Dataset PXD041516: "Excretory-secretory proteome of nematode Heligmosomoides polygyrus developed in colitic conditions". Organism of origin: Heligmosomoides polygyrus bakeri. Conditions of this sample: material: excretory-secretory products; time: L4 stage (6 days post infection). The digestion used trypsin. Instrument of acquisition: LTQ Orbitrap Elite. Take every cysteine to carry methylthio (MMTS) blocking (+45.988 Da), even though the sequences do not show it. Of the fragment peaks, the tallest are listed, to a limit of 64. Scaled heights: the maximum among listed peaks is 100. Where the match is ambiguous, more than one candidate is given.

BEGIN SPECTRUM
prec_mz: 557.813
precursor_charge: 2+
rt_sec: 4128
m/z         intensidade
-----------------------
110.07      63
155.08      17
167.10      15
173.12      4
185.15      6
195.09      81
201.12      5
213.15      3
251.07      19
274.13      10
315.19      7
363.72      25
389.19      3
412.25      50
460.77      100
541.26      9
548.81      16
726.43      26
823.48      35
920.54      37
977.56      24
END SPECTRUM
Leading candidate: HGPPPPPFLR
Conf.: 99%
Chemical formula: C54H79N15O11; Theoretical neutral mass: 1113.6083 Da; Cleavages seen: 5 of 9; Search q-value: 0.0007; Protein: DUF148 domain-containing protein (HPBE_LOCUS15154, A0A183G1Q6); Position in protein: 27-36; Observed mass: 1113.611 Da; Termini: one end was not made by the enzyme
Peak identities: y5++ (315.19); y6+ +P (726.43); y6++ (363.72); y7+ +P (823.48); y7++ (412.25); y8+ +P (920.54); y8++ (460.77); y9+ +G (977.56); b2+ +HG (195.09); b4+ +PP (389.19); b3-H2O+ (274.13); precursor-H2O++ (548.81); int GP (155.08); Imm-H (110.07)